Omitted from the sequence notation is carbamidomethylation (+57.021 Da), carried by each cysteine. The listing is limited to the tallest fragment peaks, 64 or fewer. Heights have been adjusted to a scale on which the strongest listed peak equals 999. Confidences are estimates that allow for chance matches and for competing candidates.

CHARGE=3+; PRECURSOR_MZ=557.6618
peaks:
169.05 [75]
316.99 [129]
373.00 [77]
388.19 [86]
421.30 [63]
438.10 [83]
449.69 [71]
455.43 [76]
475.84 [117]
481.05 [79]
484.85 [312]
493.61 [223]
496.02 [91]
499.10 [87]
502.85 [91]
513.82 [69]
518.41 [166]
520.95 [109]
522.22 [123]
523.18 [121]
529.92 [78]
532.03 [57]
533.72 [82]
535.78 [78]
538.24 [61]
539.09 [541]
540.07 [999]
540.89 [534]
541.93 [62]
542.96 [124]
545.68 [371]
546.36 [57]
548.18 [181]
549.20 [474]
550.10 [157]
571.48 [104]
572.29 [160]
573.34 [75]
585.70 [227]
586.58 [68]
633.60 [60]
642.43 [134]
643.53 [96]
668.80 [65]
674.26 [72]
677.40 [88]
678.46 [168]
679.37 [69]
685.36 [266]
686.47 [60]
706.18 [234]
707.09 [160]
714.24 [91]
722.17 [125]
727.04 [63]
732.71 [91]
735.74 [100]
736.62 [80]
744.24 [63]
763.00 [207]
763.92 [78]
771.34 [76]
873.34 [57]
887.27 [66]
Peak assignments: 316.99 [y3]; 388.19 [y4]; 572.29 [y6]; 685.36 [y7]; 735.74 [y15++]; 873.34 [b9]; 493.61 [b10++]; 585.70 [b12++]; 642.43 [b13++]; 706.18 [b15++]; 763.00 [b16++]; 484.85 [b10-H2O++]; 668.80 [b14-H2O++]; 686.47 [y7 M+1]
Match: LSEGSVQATLLALAGLK
Estimated probability: 0.99
Other possibilities: none in contention
Elemental formula: C74H131N19O24; Calculated monoisotopic mass: 1669.9614 Da; Intensity explained: 24%; Bond coverage: 9 of 16; From protein: Porphobilinogen deaminase, chloroplastic (KP509_01G124300, A0A8T2VH54); Position in protein: 239-255; Observed mass: 1669.964 Da; Residues the ladder does not order: L1-S2, E3-T9

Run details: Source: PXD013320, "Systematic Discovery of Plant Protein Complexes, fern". The analysed material came from Ceratopteris richardii. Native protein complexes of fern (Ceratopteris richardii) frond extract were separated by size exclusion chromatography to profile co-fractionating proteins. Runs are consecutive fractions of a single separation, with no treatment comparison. Sample conditions: run type: fraction series; material: frond extract; extract: native extract, size exclusion chromatography. The proteins were cleaved with trypsin. Which instrument? Orbitrap Fusion. Fragment masses are of low resolution, good to about 0.5 m/z.